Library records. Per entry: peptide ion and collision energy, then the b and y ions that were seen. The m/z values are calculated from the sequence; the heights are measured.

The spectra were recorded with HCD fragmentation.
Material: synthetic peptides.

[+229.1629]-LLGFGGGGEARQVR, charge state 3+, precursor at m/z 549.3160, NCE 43
175.119 670 "y1", 274.187 110 "y2", 279.677 20 "y4²⁺", 315.196 490 "y5²⁺", 343.254 630 "b1", 402.246 230 "y3", 408.228 10 "y7²⁺", 436.738 20 "y8²⁺", 456.338 310 "b2", 465.249 40 "y9²⁺",
493.760 80 "y10²⁺", 513.360 1000 "b3", 567.294 60 "y11²⁺", 595.805 230 "y12²⁺", 622.851 90 "b11²⁺", 629.384 50 "y5", 652.347 280 "y13²⁺", 660.428 130 "b4", 686.880 40 "b12²⁺", 717.450 80 "b5",
736.415 40 "b13²⁺", 774.471 50 "b6", 872.470 10 "y8", 888.514 60 "b8", 929.491 20 "y9", 986.513 50 "y10", 1017.557 40 "b9", 1088.594 20 "b10", 1133.581 10 "y11", 1190.603 40 "y12"

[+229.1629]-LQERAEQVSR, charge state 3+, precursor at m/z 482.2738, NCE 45
175.119 1000 "y1", 262.151 160 "y2", 343.254 360 "b1", 361.219 140 "y3", 378.732 110 "b4²⁺", 414.250 50 "b5²⁺", 423.233 110 "y7²⁺", 471.313 240 "b2", 478.772 300 "b6²⁺", 489.278 200 "y4",
542.801 170 "b7²⁺", 551.784 50 "y9²⁺", 600.355 150 "b3", 618.321 170 "y5", 689.358 220 "y6"

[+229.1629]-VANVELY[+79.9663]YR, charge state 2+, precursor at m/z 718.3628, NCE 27
175.119 630 "y1", 329.239 1000 "b1", 338.182 110 "y2", 400.276 440 "b2", 514.319 300 "b3", 581.212 160 "y3", 613.387 430 "b4", 694.296 630 "y4", 742.430 850 "b5", 823.339 180 "y5",
855.514 380 "b6", 922.407 190 "y6", 1036.450 290 "y7", 1098.543 300 "b7", 1107.487 860 "y8", 1261.607 330 "b8"

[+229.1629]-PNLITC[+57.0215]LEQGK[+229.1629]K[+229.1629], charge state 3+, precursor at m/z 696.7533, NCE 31
376.276 1000 "y1", 395.781 273 "y3²⁺", 441.266 182 "b2", 459.810 727 "y4²⁺", 524.332 182 "y5²⁺", 554.350 364 "b3", 580.874 182 "y6²⁺", 660.889 182 "y7²⁺", 667.434 455 "b4", 711.413 545 "y8²⁺",
767.955 545 "y9²⁺", 768.482 455 "b5", 790.555 364 "y3", 824.497 273 "y10²⁺", 856.992 273 "b11²⁺", 881.518 182 "y11²⁺", 918.614 273 "y4", 928.512 273 "b6", 1041.596 182 "b7", 1047.656 182 "y5",
1170.639 364 "b8", 1320.771 91 "y7", 1421.819 182 "y8"

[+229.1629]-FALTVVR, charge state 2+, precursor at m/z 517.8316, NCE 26
175.119 1000 "y1", 274.187 30 "y2", 373.256 30 "y3", 377.239 180 "b1", 448.276 100 "b2", 474.303 60 "y4", 561.360 140 "b3", 587.388 100 "y5", 658.425 250 "y6", 662.407 310 "b4",
761.476 640 "b5", 860.544 550 "b6"

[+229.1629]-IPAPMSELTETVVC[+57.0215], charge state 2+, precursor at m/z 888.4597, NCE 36
179.048 960 "y1", 278.117 720 "y2", 343.254 670 "b1", 511.344 910 "b3", 739.437 700 "b5", 826.469 300 "b6", 955.512 1000 "b7", 1068.596 550 "b8", 1169.644 160 "b9"

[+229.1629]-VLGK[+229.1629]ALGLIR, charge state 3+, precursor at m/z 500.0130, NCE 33
175.119 30 "y1", 500.347 1000 "y7²⁺", 549.376 20 "b7²⁺", 585.400 10 "y9²⁺", 605.918 30 "b8²⁺", 662.460 20 "b9²⁺"